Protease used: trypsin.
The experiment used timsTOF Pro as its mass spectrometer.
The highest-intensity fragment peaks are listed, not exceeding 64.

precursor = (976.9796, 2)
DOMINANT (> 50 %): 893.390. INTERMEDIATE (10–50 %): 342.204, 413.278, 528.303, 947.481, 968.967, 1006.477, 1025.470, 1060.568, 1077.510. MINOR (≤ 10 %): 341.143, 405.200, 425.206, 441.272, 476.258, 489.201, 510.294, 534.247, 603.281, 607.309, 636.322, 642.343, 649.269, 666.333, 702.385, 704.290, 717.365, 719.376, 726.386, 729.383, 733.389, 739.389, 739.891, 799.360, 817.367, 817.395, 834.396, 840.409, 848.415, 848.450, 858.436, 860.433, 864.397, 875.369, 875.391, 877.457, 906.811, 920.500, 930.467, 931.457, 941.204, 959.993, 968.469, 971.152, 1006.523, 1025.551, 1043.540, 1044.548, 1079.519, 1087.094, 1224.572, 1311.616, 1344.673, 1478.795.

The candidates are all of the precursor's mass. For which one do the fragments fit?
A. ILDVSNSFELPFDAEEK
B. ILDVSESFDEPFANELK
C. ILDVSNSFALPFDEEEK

Answer: C (ILDVSNSFALPFDEEEK). Matches among the b and y ions: 9 for A, 5 for B and 15 for C.

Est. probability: 99%
Assignments: 342.204 (b_3), 405.200 (y_3), 413.278 (a_4), 441.272 (b_4), 489.201 (internal PFDE), 510.294 (b_5-H2O), 528.303 (b_5), 534.247 (y_4), 642.343 (b_6), 649.269 (y_5), 729.383 (b_7), 858.436 (b_8-H2O), 875.369 (y_7-H2O), 893.390 (y_7), 930.467 (b_9-NH3), 947.481 (b_9), 968.469 (prec-NH3(2+)), 968.967 (prec-NH3(2+)+i), 1006.477 (y_8), 1043.540 (b_10-NH3), 1060.568 (b_10), 1077.510 (y_9), 1224.572 (y_10), 1311.616 (y_11)